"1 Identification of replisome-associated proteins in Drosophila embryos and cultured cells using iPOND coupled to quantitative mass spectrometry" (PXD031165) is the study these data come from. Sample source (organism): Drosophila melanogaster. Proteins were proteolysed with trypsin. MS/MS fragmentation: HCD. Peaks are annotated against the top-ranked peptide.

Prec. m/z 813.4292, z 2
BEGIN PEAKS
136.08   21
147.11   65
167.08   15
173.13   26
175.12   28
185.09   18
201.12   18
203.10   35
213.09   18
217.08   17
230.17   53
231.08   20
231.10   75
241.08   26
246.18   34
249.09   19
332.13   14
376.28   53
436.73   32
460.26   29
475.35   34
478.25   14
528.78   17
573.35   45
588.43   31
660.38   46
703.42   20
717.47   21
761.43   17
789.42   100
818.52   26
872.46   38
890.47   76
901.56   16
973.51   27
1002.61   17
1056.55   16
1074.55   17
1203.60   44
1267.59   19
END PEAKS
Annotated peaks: 376.28: y1, 475.35: y2, 588.43: y3, 717.47: y4, 818.52: y5, 231.10: b2, 901.56: y6-CH4SO, 1002.61: y7-CH4SO, 213.09: b2-H2O, 203.10: a2, 230.17: intact tag
Proposed sequence: TELSETM(+15.99)TELVK(+229.16) - 0.99
Modifications: oxidation on M7 and a TMT 6/10/11-plex tag on K12; Formula: C66[13C]4H121N14[15N]O26S; Calculated monoisotopic mass: 1624.8432 Da; Matched intensity: 30%; Residues the ladder does not order: T1-E2, L3-M7